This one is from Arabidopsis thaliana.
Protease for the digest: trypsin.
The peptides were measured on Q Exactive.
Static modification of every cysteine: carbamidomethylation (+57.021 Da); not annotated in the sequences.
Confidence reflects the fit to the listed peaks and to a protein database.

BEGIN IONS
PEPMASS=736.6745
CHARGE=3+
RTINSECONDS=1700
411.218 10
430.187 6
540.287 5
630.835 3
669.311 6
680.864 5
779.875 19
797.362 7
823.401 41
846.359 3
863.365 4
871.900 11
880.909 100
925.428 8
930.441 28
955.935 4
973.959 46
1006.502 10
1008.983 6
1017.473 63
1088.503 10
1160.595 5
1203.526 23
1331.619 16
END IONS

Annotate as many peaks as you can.
y3 = 411.218, b5-H2O = 430.187, y5 = 669.311, y13²⁺ = 779.875, y6 = 797.362, y14²⁺ = 823.401, y15-H2O²⁺ = 871.900, y15²⁺ = 880.909, y7 = 925.428, y16²⁺ = 930.441, y17²⁺ = 973.959, y18²⁺ = 1017.473, y8 = 1088.503, y9 = 1203.526, y10 = 1331.619

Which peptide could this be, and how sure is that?
- SSSSVDSGGLKDYQQEETYK, 0.99

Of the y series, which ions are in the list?
y3, y5, y6, y7, y8, y9, y10, y13, y14, y15, y16, y17 and y18.

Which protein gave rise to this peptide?
Thylakoid membrane protein TERC, chloroplastic (TERC, F4JZG9), residues 95 to 114; it is shared, with other genes numbering 3.

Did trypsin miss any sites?
1, after K11.